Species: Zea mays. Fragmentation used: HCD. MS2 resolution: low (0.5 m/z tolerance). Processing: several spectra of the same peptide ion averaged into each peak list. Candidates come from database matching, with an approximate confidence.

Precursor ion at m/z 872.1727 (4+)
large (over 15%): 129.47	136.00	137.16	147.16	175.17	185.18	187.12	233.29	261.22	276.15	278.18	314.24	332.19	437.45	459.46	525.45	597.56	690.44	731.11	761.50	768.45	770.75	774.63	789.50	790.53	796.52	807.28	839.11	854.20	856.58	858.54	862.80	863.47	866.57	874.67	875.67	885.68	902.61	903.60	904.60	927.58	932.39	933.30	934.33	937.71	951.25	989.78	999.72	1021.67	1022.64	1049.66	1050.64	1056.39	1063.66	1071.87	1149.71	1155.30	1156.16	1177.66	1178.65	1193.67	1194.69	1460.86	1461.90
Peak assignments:
147.16 → y1 +K
278.18 → y2 +M
856.58 → y7
927.58 → y8 +A
1193.67 → y10 +HE
1460.86 → y13 +PGI
731.11 → y13²⁺
774.63 → y14²⁺ +S
839.11 → y15²⁺ +E
989.78 → y18²⁺ +IGM
1155.30 → y21²⁺ +PSF
770.75 → y21³⁺
690.44 → b5
789.50 → b6 +V
902.61 → b7 +L
1049.66 → b8 +F
525.45 → b8²⁺
1177.66 → b9 +Q
854.20 → b22³⁺
261.22 → y2-NH3
761.50 → a6
1021.67 → a8
1149.71 → a9
597.56 → y10²⁺ or y16-H2O³⁺
136.00 → Imm-Y
790.53 → b6+i
903.60 → b7+i
1050.64 → b8+i
1178.65 → b9+i
1461.90 → y13+i
Best hit: FRC[Carbamidomethyl]PEVLFQPSFIGMESPGIHEATYNSIMK - 99%
Modified residues: carbamidomethylation on C3; Chemical formula: C157H237N39O45S3; Theoretical neutral mass: 3484.6618 Da; Share of listed intensity explained: 58%; Residues whose order the peaks leave open: F1-E5, P10-F12, I13-M15, P18-I20, H21-E22, T24-I28